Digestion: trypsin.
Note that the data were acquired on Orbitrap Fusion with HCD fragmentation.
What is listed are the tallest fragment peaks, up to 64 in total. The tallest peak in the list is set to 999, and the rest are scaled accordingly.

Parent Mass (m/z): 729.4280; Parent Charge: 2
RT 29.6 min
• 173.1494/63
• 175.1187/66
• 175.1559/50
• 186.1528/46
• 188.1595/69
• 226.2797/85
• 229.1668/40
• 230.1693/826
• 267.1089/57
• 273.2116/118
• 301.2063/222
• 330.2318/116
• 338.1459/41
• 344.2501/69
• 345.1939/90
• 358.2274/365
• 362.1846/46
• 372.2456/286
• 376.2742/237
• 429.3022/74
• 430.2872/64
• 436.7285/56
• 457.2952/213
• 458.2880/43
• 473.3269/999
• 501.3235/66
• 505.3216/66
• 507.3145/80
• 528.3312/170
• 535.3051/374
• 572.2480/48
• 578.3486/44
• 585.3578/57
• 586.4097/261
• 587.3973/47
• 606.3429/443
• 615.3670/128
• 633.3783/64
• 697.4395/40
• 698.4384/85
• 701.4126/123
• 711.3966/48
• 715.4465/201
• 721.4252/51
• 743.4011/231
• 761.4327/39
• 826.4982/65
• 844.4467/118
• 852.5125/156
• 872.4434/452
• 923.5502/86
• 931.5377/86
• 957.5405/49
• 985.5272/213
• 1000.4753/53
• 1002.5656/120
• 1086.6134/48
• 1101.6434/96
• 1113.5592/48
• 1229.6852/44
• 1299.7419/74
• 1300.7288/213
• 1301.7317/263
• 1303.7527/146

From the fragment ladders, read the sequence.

The precursor m/z of 729.4280 at charge 2+ translates to a neutral mass of 1456.841 Da.

In the y series, reading runs from the C-terminus and begins at water plus a proton (19.018):
y1 376.2742: +357.2564 = K(+229.16)
y2 473.3269: +97.0527 = P
y3 586.4097: +113.0828 = L/I
y4 715.4465: +129.0368 = E
y5 852.5125: +137.0660 = H
y6 923.5502: +71.0377 = A
y7 1086.6134: +163.0632 = Y
Difference between MH+ and the last y ion: 371.24 = a mass that would fit A + A, after taking off the terminal +229.16

The b ladder begins at 1.007 (a proton) and is read from the N-terminus:
b1 301.2063: +300.1990 = A with the terminal +229.16
b2 372.2456: +71.0393 = A
b3 535.3051: +163.0595 = Y
b4 606.3429: +71.0378 = A
b5 743.4011: +137.0582 = H
b6 872.4434: +129.0423 = E
b7 985.5272: +113.0838 = L/I
Going from the last b ion to the whole peptide (MH+ minus water): 454.31 = a gap that fits K(+229.16) + P (order open)

The matched peptide reads (tmt)-AAYAHELPK(tmt) and has a calculated mass of 1456.844 Da. The mass differences alone cannot distinguish L from I.

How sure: almost certain, 99%
Peaks accounted for: 376.2742 y1; 473.3269 y2; 586.4097 y3; 715.4465 y4; 358.2274 y4++; 852.5125 y5; 923.5502 y6; 1086.6134 y7; 301.2063 b1; 372.2456 b2; 535.3051 b3; 606.3429 b4; 743.4011 b5; 872.4434 b6; 436.7285 b6++; 985.5272 b7; 697.4395 y4-H2O; 273.2116 a1; 344.2501 a2; 507.3145 a3; 578.3486 a4; 844.4467 a6; 267.1089 HE internal; 338.1459 AHE internal; 230.1693 whole tag